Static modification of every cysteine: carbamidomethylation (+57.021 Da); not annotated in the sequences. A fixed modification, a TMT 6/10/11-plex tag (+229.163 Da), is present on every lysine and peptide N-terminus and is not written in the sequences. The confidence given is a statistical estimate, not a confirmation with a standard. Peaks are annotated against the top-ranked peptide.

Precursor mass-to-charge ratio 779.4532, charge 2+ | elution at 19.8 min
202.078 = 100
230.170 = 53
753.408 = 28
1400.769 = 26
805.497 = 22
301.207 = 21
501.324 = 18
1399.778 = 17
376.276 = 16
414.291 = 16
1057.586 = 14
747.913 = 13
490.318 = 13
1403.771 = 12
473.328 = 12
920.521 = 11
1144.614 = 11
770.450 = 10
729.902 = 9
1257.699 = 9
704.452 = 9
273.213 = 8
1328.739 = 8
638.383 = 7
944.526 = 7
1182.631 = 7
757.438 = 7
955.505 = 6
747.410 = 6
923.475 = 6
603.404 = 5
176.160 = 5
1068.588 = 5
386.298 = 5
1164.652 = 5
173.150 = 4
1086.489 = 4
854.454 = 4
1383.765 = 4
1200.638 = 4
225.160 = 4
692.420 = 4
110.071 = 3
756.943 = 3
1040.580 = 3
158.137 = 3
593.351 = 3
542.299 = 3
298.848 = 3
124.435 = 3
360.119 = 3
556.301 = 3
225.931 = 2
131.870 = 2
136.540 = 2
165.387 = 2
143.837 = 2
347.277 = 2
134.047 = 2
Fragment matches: imm H (110.071) | tag ion (230.170) | a1 (273.213) | b1 (301.207) | y1 (376.276) | a2 (386.298) | b2 (414.291) | a3 (473.328) | y2 (490.318) | b3 (501.324) | y3 (603.404) | b4 (638.383) | y4 (704.452) | b5 (753.408) | precursor-H2O²⁺ (770.450) | y5 (805.497) | b6 (854.454) | y6 (920.521) | b7 (955.505) | y7 (1057.586) | b8 (1068.588) | y8 (1144.614) | b9 (1182.631) | y9 (1257.699)
Top hit: ALSHDTTLNK (prob. 99%)
Mods: only the fixed ones; Elemental formula: C62[13C]8H118N16[15N]2O21; Explained intensity: 52%; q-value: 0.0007; Precursor neutral mass: 1556.892 Da

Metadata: Source species: Chryseobacterium sp. P567. The sample: strain: WX1; material: cells; time: 24 h; medium: doxycycline degradation medium. Enzyme: trypsin. Acquisition: HCD on Orbitrap Exploris 480.